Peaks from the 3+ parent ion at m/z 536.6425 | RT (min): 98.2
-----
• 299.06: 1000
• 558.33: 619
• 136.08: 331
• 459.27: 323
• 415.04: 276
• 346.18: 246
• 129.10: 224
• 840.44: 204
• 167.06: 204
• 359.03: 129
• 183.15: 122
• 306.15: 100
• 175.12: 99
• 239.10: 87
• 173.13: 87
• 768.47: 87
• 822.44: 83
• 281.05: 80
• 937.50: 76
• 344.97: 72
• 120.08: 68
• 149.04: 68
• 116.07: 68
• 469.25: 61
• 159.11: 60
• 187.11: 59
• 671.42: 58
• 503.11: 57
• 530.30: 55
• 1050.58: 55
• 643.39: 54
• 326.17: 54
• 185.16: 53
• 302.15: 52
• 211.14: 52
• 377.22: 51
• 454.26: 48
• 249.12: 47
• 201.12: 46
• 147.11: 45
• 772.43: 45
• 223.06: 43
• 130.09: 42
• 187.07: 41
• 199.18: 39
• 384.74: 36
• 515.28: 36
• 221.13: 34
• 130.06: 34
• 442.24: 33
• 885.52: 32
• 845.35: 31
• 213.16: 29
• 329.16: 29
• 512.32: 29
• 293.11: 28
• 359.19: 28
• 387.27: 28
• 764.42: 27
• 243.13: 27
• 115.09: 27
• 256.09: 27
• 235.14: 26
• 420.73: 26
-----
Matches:
#1 AN(deam)SIKPLDPIVLGNR	98%
Mods: deamidation on N2
Elemental formula: C71H122N20O22
Share of listed intensity explained: 35%
Bonds covered: 8 of 14
Neutral mass: 1606.906 Da
Order taken from the database: A1-N2, S3-K5, P6-D8, G13-N14
Peak annotations: y1 (175.12), y3 (346.18), y4 (459.27), y5 (558.33), y6 (671.42), y7 (768.47), y7(2+) (384.74), b2 (187.07), b5 (515.28), b8 (840.44), b8(2+) (420.73), b9 (937.50), b9(2+) (469.25), b10 (1050.58), y3-NH3 (329.16), y4-NH3 (442.24), b3-H2O (256.09), b8-H2O (822.44), int. PLD (326.17), int. KPLD (454.26)

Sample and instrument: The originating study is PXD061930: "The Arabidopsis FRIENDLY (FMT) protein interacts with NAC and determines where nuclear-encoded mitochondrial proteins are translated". Taxonomy: Arabidopsis thaliana. The study asks which proteins are near the Arabidopsis FRIENDLY (FMT) protein during translation, using TurboID proximity labelling. Seedlings expressing Turbo-FMT or the Turbo-YFP control were labelled with biotin, with or without prior cycloheximide to block translation. Biotinylated proteins were purified and identified by LC-MS/MS. The protease used was trypsin. Data were collected on Q Exactive Plus.